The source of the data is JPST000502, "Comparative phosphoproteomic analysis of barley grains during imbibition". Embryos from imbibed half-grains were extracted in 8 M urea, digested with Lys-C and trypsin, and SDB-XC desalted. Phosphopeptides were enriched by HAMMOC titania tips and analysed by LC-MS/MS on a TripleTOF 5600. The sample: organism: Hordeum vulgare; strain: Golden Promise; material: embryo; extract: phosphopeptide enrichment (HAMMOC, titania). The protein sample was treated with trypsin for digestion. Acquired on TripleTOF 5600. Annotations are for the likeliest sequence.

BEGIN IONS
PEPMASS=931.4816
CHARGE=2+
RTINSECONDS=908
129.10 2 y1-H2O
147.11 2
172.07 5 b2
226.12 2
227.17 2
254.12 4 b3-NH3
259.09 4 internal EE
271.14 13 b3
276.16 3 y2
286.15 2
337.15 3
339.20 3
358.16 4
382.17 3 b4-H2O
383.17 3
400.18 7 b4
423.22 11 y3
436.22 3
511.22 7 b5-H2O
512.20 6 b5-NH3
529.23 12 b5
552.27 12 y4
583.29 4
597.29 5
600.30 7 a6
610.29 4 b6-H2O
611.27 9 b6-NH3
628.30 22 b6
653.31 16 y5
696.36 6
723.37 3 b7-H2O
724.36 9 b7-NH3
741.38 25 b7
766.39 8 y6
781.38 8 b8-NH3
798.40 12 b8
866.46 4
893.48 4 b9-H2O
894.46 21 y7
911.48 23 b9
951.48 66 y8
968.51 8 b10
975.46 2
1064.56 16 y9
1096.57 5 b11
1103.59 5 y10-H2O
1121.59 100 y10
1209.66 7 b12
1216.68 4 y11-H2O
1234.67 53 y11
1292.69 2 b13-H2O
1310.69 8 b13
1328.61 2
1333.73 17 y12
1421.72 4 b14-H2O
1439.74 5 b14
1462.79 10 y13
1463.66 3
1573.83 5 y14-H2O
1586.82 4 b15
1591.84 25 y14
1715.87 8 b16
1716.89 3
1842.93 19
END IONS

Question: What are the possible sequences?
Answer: NGVEEVLGLGQLTEFEK (confidence 0.99)